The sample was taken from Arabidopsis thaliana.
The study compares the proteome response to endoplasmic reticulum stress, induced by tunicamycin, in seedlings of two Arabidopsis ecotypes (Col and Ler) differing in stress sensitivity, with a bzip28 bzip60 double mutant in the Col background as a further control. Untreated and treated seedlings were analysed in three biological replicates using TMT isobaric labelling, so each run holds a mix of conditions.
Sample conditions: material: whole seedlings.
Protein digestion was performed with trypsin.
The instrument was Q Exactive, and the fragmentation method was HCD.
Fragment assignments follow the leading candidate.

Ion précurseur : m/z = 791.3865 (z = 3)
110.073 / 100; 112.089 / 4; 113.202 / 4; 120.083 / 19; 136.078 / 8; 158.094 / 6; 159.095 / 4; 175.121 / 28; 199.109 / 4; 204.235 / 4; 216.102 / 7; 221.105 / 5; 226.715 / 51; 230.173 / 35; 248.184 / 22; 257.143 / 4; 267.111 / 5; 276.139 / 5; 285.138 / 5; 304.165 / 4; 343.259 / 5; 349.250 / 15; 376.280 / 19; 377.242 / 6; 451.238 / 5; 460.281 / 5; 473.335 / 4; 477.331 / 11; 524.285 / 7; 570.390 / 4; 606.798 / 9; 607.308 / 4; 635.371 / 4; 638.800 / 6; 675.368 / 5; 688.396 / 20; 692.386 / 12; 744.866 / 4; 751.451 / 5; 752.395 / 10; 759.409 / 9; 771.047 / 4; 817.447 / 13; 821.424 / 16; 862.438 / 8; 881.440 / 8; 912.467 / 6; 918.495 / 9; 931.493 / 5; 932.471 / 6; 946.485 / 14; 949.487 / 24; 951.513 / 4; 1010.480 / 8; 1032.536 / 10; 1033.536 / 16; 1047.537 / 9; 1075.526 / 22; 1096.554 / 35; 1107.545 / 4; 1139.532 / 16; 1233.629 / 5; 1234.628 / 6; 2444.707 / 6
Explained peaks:
| m/z | ion |
|---|---|
| 110.073 | immonium H |
| 1096.554 | y8 |
| 230.173 | whole tag |
| 175.121 | y1 |
| 949.487 | y7 |
| 1075.526 | b7-CH4SO |
| 688.396 | b4-CH4SO |
| 120.083 | immonium F |
| 821.424 | y6 |
| 1139.532 | b7 |
| 349.250 | a1 |
| 946.485 | b6-CH4SO |
| 817.447 | b5-CH4SO |
| 692.386 | y5 |
| 752.395 | b4 |
| 1010.480 | b6 |
| 881.440 | b5 |
| 524.285 | b2 |
| 638.800 | b8++ |
| 1234.628 | y9 isotope |
| 158.094 | y1-NH3 |
| 932.471 | y7-NH3 |
| 377.242 | b1 |
| 267.111 | int. EH |
| 451.238 | y3 |
| 285.138 | int. HF |
| 276.139 | int. FQ |
| 931.493 | y7-H2O |
| 675.368 | y5-NH3 |
| 1233.629 | y9 |
| 460.281 | b2-CH4SO |
| 112.089 | immonium R-NH3 |
| 304.165 | y2 |
| 257.143 | int. HF-CO |
Peptide call: [TMT6plex]-FM[Oxidation]LDEEEHFQEQLFER, 99%
Theoretical neutral mass: 2371.0994 Da
Precursor error: +16.1 ppm
Bond coverage: 13 of 15
Residues the ladder does not order: L3-D4, Q12-L13